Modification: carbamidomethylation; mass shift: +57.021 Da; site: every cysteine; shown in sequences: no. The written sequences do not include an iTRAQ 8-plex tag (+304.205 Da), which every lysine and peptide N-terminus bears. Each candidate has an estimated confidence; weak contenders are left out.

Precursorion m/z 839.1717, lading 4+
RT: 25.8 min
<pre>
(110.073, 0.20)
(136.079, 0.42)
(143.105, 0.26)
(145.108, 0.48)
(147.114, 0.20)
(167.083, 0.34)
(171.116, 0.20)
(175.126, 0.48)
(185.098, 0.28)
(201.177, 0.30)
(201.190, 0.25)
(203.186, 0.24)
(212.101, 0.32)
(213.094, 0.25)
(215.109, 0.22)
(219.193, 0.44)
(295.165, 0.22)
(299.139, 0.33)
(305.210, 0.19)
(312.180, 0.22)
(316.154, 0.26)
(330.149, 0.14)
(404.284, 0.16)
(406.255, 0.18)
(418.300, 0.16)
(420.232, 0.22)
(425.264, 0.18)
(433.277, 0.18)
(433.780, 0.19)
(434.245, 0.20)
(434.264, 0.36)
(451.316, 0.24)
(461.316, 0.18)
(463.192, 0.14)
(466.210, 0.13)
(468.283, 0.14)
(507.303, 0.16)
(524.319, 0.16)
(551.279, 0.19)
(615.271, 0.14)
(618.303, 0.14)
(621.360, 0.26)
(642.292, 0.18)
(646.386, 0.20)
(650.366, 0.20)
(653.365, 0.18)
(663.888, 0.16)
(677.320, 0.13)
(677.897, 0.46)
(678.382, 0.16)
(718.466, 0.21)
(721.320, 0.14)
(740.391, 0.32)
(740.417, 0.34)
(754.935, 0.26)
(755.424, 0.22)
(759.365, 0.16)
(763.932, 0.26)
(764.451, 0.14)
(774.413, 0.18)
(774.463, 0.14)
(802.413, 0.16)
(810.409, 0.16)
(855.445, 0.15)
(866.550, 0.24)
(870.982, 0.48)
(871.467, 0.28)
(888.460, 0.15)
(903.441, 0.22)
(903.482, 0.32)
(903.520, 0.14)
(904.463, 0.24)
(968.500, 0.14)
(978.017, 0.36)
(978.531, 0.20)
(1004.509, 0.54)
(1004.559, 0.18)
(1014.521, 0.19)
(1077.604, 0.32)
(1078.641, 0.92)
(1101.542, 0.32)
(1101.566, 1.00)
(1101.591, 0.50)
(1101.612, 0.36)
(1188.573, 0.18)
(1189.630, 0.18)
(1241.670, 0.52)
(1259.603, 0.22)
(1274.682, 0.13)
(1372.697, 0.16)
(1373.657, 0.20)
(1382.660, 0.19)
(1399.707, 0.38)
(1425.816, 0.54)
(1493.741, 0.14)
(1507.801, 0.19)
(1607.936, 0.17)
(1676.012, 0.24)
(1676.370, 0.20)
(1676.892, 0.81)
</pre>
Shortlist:
1. EKPDYLATVDVDPNSPTYSEVIHR [0.99]
Share of listed intensity explained: 44%
Cleavages seen: 19 of 23
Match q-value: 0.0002
Order not shown by the fragments: P3-D4, V9-D10, V11-D12, P13-N14
Fragment ions:
175.13,y1
312.18,y2
425.26,y3
524.32,y4
653.37,y5
740.42,y6
903.48,y7
1004.51,y8
1101.57,y9
551.28,y9 2+
1188.57,y10
1399.71,y12
759.37,y20 3+
434.26,b1
866.55,b2
433.78,b2 2+
1078.64,b4
1241.67,b5
621.36,b5 2+
677.90,b6 2+
1425.82,b7
763.93,b8 2+
870.98,b10 2+
978.02,b12 2+
507.30,y4-NH3
1382.66,y12-NH3
754.94,b8-H2O 2+
755.42,b8-NH3 2+
1607.94,b9-H2O
406.26,a1
299.14,internal-PNS
316.15,internal-TVD
677.32,internal-PTYSEV
110.07,imm. H
305.21,intact tag
978.53,b12 2+ 13C

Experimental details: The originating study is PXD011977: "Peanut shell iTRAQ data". The sample under study is from Arachis hypogaea. Sample conditions: run type: fraction series; material: shell; extract: high-pH reversed-phase peptide fraction; itraq channels: mixed treatment conditions. The proteins underwent trypsin digestion. The spectra were recorded on TripleTOF 5600.